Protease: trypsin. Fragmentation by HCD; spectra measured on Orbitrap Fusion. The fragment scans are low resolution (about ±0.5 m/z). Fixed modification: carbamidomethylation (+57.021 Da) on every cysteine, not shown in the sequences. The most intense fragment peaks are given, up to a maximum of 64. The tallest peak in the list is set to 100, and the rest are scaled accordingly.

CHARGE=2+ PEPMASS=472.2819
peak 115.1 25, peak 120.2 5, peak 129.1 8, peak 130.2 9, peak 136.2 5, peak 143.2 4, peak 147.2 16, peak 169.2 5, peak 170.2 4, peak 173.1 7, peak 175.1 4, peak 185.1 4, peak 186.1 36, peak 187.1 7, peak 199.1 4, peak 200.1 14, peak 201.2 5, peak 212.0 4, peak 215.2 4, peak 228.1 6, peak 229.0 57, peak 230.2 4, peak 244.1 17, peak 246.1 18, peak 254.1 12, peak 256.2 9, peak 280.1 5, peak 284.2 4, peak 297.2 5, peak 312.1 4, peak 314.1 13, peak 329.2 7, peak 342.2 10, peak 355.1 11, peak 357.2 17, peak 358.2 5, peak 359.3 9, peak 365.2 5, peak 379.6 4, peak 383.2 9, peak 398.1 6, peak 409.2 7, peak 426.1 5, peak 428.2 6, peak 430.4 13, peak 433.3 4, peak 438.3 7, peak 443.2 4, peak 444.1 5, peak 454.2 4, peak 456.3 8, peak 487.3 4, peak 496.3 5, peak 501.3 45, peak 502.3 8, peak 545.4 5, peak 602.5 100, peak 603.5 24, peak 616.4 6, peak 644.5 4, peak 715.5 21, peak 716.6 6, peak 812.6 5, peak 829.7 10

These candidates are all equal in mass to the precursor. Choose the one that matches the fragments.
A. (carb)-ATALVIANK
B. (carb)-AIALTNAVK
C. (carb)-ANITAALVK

Answer: C, (carb)-ANITAALVK. Totals of matched b and y ions: 5 for A, 7 for B and 13 for C.

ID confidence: 85%
Interpreted peaks: 115.1: b1, 129.1: y1-H2O, 130.2: y1-NH3, 147.2: y1, 212.0: b2-NH3, 229.0: b2, 246.1: y2, 314.1: a3, 342.2: b3, 359.3: y3, 426.1: b4-NH3, 430.4: y4, 443.2: b4, 496.3: b5-H2O, 501.3: y5, 502.3: y5 13C, 602.5: y6, 603.5: y6 13C, 715.5: y7, 716.6: y7 13C, 812.6: y8-NH3, 829.7: y8